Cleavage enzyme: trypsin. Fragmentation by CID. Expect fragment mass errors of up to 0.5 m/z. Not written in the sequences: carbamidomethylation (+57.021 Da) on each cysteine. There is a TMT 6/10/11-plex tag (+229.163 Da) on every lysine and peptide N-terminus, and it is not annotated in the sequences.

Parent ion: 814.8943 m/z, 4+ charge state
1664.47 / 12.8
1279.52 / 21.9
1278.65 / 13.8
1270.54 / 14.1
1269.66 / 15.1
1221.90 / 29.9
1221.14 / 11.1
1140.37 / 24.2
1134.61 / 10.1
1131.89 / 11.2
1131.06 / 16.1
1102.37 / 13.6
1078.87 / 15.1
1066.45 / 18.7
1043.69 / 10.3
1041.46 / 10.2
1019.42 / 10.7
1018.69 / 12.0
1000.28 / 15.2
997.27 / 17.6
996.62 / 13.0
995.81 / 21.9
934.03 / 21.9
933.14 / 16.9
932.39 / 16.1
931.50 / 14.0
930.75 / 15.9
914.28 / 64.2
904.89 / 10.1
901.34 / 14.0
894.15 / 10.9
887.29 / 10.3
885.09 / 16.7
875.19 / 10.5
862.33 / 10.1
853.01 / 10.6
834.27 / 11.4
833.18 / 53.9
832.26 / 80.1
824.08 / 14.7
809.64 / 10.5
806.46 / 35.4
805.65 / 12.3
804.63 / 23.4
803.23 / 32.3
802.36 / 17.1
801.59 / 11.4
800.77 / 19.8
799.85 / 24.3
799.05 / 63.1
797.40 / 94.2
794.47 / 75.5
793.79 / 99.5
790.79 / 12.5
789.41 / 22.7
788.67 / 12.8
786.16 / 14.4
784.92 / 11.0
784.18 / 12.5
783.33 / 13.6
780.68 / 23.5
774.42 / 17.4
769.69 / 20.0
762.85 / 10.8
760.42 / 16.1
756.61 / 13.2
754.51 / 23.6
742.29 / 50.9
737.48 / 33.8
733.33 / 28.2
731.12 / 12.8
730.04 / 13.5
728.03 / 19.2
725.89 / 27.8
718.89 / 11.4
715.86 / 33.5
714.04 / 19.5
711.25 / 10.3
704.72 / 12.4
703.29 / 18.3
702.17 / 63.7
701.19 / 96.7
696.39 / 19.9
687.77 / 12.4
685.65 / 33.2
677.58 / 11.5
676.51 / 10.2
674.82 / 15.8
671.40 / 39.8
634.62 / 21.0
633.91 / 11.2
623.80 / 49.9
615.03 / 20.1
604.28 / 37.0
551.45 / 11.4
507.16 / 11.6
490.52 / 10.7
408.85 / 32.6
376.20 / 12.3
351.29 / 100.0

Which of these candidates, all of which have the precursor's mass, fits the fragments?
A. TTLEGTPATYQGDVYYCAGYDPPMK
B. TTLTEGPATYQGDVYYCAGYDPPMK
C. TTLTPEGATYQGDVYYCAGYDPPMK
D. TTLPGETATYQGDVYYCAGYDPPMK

A, peptide TTLEGTPATYQGDVYYCAGYDPPMK.

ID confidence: 99%
Fragment assignments:
y4++: 351.29
y1+: 376.20
y5++: 408.85
y2+: 507.16
y3+: 604.28
y4+: 701.19
y10++: 715.86
y11++: 797.40
b6+ or b14++: 832.26
b15-H2O++ or y13++: 904.89
b15++: 914.28
y14++: 933.14
y15++: 997.27
b8+: 1000.28
b17-H2O++: 1066.45
b20++: 1221.14
b21-H2O++: 1269.66
b21++: 1278.65